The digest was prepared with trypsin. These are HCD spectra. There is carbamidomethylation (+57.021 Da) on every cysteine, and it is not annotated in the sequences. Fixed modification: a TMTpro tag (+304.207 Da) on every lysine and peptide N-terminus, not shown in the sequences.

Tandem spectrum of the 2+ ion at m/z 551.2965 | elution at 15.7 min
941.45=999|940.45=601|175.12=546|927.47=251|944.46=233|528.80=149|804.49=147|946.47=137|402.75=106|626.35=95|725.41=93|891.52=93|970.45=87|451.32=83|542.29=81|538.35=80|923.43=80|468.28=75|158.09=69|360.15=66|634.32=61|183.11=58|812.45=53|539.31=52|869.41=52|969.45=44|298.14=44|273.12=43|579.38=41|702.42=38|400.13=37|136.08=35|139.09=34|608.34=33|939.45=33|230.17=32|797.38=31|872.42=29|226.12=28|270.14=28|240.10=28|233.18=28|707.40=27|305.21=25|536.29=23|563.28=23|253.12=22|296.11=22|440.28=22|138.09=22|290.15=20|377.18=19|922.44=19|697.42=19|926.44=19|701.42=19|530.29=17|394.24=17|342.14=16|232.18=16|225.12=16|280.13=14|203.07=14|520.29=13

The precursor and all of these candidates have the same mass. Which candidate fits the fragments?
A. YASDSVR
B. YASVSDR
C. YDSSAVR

B
Number of matched b and y ions: 7 for A, 11 for B and 4 for C.

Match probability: 0.99
Peak labels:
136.08 Y immonium
158.09 y(1)-17
175.12 y(1)
273.12 y(2)-17
290.15 y(2)
305.21 whole tag
360.15 y(3)-17
377.18 y(3)
440.28 a(1)
468.28 b(1)
539.31 b(2)
542.29 precursor-18^2+
563.28 y(5)
608.34 b(3)-18
626.35 b(3)
634.32 y(6)
697.42 a(4)
707.40 b(4)-18
725.41 b(4)
812.45 b(5)
927.47 b(6)